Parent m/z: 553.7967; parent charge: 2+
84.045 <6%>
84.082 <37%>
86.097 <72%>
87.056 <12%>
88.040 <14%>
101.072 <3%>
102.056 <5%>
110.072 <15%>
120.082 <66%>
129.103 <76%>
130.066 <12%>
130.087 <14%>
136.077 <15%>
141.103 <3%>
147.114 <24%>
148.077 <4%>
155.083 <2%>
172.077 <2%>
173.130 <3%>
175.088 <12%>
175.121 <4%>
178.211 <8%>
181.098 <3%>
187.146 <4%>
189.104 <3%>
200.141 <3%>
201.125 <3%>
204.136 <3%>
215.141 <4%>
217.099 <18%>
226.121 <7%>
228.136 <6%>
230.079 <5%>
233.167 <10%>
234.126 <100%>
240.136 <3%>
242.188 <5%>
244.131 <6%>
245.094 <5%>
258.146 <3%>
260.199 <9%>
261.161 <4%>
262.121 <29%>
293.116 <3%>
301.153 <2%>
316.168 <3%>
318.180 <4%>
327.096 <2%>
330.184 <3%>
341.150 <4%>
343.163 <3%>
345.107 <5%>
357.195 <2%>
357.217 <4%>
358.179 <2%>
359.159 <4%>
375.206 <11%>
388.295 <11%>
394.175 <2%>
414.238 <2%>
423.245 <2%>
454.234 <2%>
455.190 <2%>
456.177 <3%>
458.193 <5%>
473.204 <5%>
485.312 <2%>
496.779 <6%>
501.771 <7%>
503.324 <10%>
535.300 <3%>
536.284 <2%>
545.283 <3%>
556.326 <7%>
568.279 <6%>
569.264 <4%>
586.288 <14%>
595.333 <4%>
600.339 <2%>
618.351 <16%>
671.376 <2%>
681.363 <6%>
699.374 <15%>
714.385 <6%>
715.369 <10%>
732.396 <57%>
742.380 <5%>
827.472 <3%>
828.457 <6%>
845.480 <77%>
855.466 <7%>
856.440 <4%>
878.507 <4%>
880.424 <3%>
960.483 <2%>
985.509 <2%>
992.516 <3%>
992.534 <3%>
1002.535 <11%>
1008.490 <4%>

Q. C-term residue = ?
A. Lysine, symbol K.

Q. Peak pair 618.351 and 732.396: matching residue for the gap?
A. Taking the difference yields 114.045, in agreement with asparagine (N), residue mass 114.043.

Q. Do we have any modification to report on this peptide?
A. Yes, list deamidation on N7.

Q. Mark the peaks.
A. 147.114 y1 +K; 618.351 y5; 732.396 y6 +N; 375.206 b3 +FRA; 845.480 b7; 423.245 b7^2; 960.483 b8 +D; 129.103 y1-H2O; 130.087 y1-NH3; 244.131 y2-H2O; 359.159 y3-H2O; 600.339 y5-H2O; 301.153 y5-NH3^2; 714.385 y6-H2O; 715.369 y6-NH3; 357.195 b3-H2O; 358.179 b3-NH3; 357.217 b6-NH3^2; 827.472 b7-H2O; 828.457 b7-NH3; 414.238 b7-H2O^2; 545.283 p-NH3^2; 84.082 imm K-NH3; 86.097 imm L/I; 87.056 imm N; 88.040 imm D; 120.082 imm F

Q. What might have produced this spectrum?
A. FRANIKN[Deamidated]DK [90%]

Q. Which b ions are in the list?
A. b3, b7 and b8.

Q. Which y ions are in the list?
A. y1, y5 and y6.

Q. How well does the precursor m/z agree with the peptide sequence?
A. Calculated m/z 553.8013 implies an error of -8.3 ppm.